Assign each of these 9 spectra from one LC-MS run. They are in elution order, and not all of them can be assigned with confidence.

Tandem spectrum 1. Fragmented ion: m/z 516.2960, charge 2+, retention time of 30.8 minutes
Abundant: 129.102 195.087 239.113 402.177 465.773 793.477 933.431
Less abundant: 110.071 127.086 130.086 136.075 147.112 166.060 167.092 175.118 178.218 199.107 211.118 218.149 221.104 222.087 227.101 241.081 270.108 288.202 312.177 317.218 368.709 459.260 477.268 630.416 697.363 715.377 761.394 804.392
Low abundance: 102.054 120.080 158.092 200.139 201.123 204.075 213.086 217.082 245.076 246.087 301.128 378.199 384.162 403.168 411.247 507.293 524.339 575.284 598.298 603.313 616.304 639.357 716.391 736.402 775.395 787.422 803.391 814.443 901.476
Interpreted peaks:
mz,ion
147.112,y1 +K
218.149,y2 +A
317.218,y3 +V
630.416,y6 +ITV
793.477,y7 +Y
465.773,y8++ +H
239.113,b2 +TH
402.177,b3 +Y
616.304,b5 +IT
715.377,b6 +V
814.443,b7 +V
129.102,y1-H2O
130.086,y1-NH3
200.139,y2-H2O
201.123,y2-NH3
221.104,b2-H2O
384.162,b3-H2O
598.298,b5-H2O
697.363,b6-H2O
211.118,a2
507.293,parent-H2O++
301.128,internal HY
378.199,internal YIT
477.268,internal YITV
110.071,immonium H
136.075,immonium Y
ID: THYITVVAK
Chance of being right: 99%
Monoisotopic mass: 1030.5811 Da
Error: -3.6 ppm
Share of listed intensity explained: 56%

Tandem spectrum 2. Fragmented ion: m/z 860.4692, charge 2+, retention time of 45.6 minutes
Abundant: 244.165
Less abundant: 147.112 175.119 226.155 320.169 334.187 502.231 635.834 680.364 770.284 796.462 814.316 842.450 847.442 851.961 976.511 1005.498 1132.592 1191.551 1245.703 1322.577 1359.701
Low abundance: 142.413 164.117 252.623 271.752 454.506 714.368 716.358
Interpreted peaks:
mz,ion
147.112,y1 +K
244.165,y2 +P
1245.703,y13
847.442,b8
226.155,y2-H2O
320.169,b3-H2O
1359.701,b14-H2O
851.961,parent-NH3++
ID: LSHHTSALSVVSSAVPK
Chance of being right: 90%
Monoisotopic mass: 1718.9315 Da
Error: -4.5 ppm
Share of listed intensity explained: 44%

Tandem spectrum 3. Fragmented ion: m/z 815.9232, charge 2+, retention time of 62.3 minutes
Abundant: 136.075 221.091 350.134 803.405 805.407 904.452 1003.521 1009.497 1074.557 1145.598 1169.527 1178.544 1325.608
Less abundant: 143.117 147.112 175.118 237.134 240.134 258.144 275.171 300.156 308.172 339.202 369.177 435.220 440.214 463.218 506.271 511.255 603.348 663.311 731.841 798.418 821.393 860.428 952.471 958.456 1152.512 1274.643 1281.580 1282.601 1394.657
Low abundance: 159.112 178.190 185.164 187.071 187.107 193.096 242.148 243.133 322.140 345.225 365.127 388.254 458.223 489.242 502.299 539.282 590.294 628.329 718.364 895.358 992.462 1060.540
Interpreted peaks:
mz,ion
175.118,y1 +R
506.271,y4 +PYA
803.405,y7 +PAE
904.452,y8 +T
1003.521,y9 +V
1074.557,y10 +A
1145.598,y11 +A
1274.643,y12 +E
258.144,b3 +AVS
628.329,b7
489.242,y4-NH3
240.134,b3-H2O
339.202,b4-H2O
539.282,b6-H2O
143.117,a2
242.148,internal AAV
300.156,internal VEA
136.075,immonium Y
ID: AVSVEAAVTPAEPYAR
Chance of being right: 99%
Monoisotopic mass: 1629.8362 Da
Error: -2.7 ppm
Share of listed intensity explained: 37%
Likely interfering peptide: YGEIC(cam)GFSDTNLQK (2+), giving y1 147.112, b2 221.091, y2 275.171, b3 350.134, y3 388.254, b4 463.218, y4 502.299, y5 603.348, y7 805.407, y8 952.471, y9 1009.497, y10 1169.527, y11 1282.601

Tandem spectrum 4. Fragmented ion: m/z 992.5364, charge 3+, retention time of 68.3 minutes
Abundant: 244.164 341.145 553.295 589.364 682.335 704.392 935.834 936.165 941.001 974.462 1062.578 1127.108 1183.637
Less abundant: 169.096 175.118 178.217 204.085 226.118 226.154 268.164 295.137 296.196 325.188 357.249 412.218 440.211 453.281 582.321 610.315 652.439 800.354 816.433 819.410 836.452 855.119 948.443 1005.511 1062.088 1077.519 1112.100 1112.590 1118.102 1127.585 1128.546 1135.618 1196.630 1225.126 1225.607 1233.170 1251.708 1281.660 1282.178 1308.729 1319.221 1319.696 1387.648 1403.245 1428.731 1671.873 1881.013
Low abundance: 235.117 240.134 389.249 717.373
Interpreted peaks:
mz,ion
244.164,y2 +PK
357.249,y3 +I
652.439,y6 +PVV
1251.708,y12
1308.729,y13 +G
1671.873,y16 +PHE
836.452,y16++
1062.578,y20++
1127.108,y21++ +E
1183.637,y22++ +L
1233.170,y23++ +V
1319.221,y25++ +GD
1403.245,y27++ +PA
935.834,y27+++
268.164,b3 +GLP
610.315,b7
226.154,y2-H2O
1118.102,y21-H2O++
1282.178,y24-NH3++
582.321,a7
226.118,internal PAG
296.196,internal PVV
325.188,internal PVQ
341.145,internal PAGD
440.211,internal PAGDV
453.281,internal PVQK
553.295,internal PAGDVL
936.165,y27+++ isotope
ID: GLPAGDVLEPVQKPHEGPGEMGKPVVIPK
Chance of being right: 90%
Monoisotopic mass: 2974.5950 Da
Error: -2.6 ppm
Share of listed intensity explained: 52%

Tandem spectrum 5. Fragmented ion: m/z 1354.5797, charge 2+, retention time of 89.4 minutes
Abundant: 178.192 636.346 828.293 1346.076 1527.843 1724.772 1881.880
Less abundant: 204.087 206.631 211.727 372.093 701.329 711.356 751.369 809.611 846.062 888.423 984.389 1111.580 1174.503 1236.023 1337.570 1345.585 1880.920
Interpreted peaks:
mz,ion
636.346,y6
751.369,y7 +D
888.423,y8 +H
1724.772,y15
828.293,b7
984.389,b9 +GV
1345.585,parent-H2O++
1346.076,parent-NH3++
ID: HTC(cam)EQGDGVGPYGWEFHDGLSFGR
Chance of being right: 60%
Alternatives: another sequence or form, 40%

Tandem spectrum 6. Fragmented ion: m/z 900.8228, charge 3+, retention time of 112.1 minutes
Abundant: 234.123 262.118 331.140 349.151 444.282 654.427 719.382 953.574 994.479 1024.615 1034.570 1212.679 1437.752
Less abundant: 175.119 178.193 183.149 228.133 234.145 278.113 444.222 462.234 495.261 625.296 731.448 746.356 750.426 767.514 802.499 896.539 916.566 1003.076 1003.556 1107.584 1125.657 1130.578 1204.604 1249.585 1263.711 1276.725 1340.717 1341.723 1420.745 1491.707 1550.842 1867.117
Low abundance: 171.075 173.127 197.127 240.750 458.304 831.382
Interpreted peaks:
mz,ion
234.145,y2 +SK
444.282,y4 +PI
1130.578,y10
1340.717,y12 +PL
1437.752,y13 +P
719.382,y13++
1550.842,y14 +I
1003.076,y18++
262.118,b2 +NF
349.151,b3 +S
462.234,b4 +I
1263.711,b11
1420.745,y13-NH3
331.140,b3-H2O
444.222,b4-H2O
234.123,a2
228.133,internal NI
278.113,internal YN
ID: NFSIAYNIVKIPPLQADKEDPISK
Chance of being right: 90%
Monoisotopic mass: 2699.4534 Da
Error: -2.5 ppm
Share of listed intensity explained: 43%

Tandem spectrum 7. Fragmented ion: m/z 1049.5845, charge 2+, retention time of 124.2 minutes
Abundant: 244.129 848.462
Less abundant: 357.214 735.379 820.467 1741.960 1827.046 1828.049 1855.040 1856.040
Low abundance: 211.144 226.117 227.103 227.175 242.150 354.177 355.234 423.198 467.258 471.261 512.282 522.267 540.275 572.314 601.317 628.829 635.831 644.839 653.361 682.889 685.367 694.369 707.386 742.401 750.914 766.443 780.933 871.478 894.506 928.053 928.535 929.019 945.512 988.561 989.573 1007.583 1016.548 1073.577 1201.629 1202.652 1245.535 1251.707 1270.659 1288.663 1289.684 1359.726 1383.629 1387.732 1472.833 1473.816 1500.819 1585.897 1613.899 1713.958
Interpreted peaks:
mz,ion
244.129,y2 +PQ
357.214,y3 +L
471.261,b4
572.314,b5 +T
735.379,b6 +Y
848.462,b7 +L
945.512,b8 +P
1016.548,b9 +A
1073.577,b10 +G
1201.629,b11 +Q
601.317,b11++
1288.663,b12 +S
644.839,b12++
1387.732,b13 +V
694.369,b13++
1500.819,b14 +L
750.914,b14++
1613.899,b15 +L
1741.960,b16 +Q
871.478,b16++
1855.040,b17 +L
226.117,y2-H2O
227.103,y2-NH3
467.258,y4-H2O
1007.583,y9-H2O
1270.659,b12-H2O
635.831,b12-H2O++
685.367,b13-H2O++
742.401,b14-NH3++
707.386,a6
820.467,a7
988.561,a9
1585.897,a15
1713.958,a16
1827.046,a17
211.144,internal LP
227.175,internal LL
242.150,internal LQ
354.177,internal PAGQ
355.234,internal LLQ
540.275,internal PAGQSV
989.573,a9 isotope
1828.049,a17 isotope
1856.040,b17 isotope
ID: SRNITYLPAGQSVLLQLPQ
Chance of being right: 95%
Monoisotopic mass: 2097.1582 Da
Error: -1.8 ppm
Share of listed intensity explained: 87%

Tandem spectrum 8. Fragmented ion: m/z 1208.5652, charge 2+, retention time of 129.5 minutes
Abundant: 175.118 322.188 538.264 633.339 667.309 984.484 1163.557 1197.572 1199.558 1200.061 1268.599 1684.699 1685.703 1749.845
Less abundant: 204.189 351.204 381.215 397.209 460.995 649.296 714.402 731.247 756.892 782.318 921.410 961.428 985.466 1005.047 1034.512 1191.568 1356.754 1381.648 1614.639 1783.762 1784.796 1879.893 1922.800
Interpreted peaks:
mz,ion
175.118,y1 +R
322.188,y2 +F
538.264,y4 +SE
667.309,y5 +E
782.318,y6 +D
1749.845,b15
649.296,y5-H2O
921.410,y7-NH3
1197.572,y9-NH3
1268.599,y10-NH3
1381.648,y11-NH3
1199.558,parent-H2O++
1200.061,parent-NH3++
ID: GGLMQC(cam)EELIAYLRDESEFR
Chance of being right: 90%
Monoisotopic mass: 2415.1199 Da
Error: -1.7 ppm
Share of listed intensity explained: 53%

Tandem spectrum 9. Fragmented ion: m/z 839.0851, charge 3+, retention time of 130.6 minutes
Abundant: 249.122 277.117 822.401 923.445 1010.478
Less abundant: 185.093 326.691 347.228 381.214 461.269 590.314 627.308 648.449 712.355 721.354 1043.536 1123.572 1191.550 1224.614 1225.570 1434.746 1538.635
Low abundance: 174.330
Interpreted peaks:
mz,ion
347.228,y3 +SLK
461.269,y4 +N
590.314,y5 +E
721.354,y6 +M
822.401,y7 +T
923.445,y8 +T
1010.478,y9 +S
1123.572,y10 +I
1224.614,y11 +T
277.117,b2 +EF
1043.536,b10-H2O
249.122,a2
185.093,internal PS
ID: EFIATTPSITTETISTTMENSLK
Chance of being right: 90%
Monoisotopic mass: 2514.2411 Da
Error: -3.0 ppm
Share of listed intensity explained: 73%

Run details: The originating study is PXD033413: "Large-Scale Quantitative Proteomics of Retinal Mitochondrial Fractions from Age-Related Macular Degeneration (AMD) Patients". Sample from Homo sapiens. Recorded for this sample: material: retinal pigment epithelium, organelle-enriched fraction; clinical group: early AMD (Minnesota Grading System stage 2). Digestion protease: trypsin. Mass spectrometer: Orbitrap Fusion Lumos.